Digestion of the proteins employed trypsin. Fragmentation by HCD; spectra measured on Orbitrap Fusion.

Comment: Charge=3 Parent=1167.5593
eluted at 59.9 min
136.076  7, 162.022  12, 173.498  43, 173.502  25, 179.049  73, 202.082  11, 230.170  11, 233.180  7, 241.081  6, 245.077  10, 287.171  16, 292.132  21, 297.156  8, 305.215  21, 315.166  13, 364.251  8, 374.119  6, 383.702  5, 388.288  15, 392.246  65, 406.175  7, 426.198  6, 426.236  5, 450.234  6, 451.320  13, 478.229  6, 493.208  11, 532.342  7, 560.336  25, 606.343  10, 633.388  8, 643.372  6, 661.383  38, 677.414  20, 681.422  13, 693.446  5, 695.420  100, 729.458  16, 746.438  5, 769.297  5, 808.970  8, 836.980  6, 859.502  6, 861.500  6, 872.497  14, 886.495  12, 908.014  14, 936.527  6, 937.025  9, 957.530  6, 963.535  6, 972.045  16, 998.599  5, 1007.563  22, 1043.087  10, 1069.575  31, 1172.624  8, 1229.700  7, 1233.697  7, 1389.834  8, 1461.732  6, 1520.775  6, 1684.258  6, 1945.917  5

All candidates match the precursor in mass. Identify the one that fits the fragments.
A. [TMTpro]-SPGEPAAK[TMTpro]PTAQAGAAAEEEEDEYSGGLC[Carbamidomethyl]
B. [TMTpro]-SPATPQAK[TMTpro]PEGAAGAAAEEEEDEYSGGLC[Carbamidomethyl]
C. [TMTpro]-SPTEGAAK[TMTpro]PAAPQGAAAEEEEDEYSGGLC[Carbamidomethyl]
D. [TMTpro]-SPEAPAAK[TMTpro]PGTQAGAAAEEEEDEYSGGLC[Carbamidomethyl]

B. In terms of matched b and y ions, the counts are 11 for A, 18 for B, 10 for C and 11 for D.

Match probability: 99%
Explained peaks: y1 (179.049) | y2 (292.132) | y4 (406.175) | y5 (493.208) | b1 (392.246) | b3 (560.336) | b4 (661.383) | b6 (886.495) | b7 (957.530) | b8 (1389.834) | b8^2 (695.420) | b11^2 (836.980) | b12^2 (872.497) | b13^2 (908.014) | b14^2 (936.527) | b15^2 (972.045) | b16^2 (1007.563) | b17^2 (1043.087) | b4-H2O (643.372) | b15-NH3^2 (963.535) | a1 (364.251) | a3 (532.342) | a4 (633.388) | int. SGG (202.082) | int. ED (245.077) | int. PQA (297.156) | int. SGGL (315.166) | int. EED (374.119) | int. PEGAA (426.198) | int. PQAK[TMTpro] (729.458) | immonium Y (136.076) | tag ion (305.215) | b14^2 M+1 (937.025)